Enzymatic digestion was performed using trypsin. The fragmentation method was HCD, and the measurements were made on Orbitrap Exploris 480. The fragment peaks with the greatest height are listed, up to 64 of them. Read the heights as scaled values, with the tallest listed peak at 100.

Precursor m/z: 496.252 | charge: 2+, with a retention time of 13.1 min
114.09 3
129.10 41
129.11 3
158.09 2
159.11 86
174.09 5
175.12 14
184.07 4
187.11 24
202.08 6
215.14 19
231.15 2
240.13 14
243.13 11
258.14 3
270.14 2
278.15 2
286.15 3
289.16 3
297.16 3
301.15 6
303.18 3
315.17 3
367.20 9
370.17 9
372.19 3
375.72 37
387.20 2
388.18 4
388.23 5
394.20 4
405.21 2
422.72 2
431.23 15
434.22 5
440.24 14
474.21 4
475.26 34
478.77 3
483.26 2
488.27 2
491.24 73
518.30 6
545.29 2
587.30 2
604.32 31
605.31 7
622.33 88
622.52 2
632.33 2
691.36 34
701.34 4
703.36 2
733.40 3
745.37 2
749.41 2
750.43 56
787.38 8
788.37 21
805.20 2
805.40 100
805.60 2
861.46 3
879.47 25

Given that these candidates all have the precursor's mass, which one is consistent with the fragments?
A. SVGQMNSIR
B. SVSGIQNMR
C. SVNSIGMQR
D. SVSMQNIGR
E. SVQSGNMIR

Option C: SVNSIGMQR.

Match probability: 0.99
Matched peaks: 129.11 Imm-R, 158.09 y1-NH3, 159.11 a2, 174.09 NS-CO internal, 175.12 y1, 184.07 NS-H2O internal, 187.11 b2, 202.08 NS internal, 240.13 SIG-H2O internal, 258.14 SIG internal, 286.15 y2-NH3, 297.16 NSI-H2O internal, 301.15 b3, 303.18 y2, 315.17 NSI internal, 370.17 b4-H2O, 372.19 NSIG internal, 388.18 b4, 394.20 y7-H2O 2+, 434.22 y3, 474.21 y4-NH3, 491.24 y4, 587.30 y5-NH3, 604.32 y5, 691.36 y6, 787.38 y7-H2O, 788.37 y7-NH3, 805.40 y7
Likely interfering peptide: IEKFSVNR (2+), giving 243.13 b2, 289.16 y2, 388.23 y3, 475.26 y4, 518.30 b4, 622.33 y5, 750.43 y6, 879.47 y7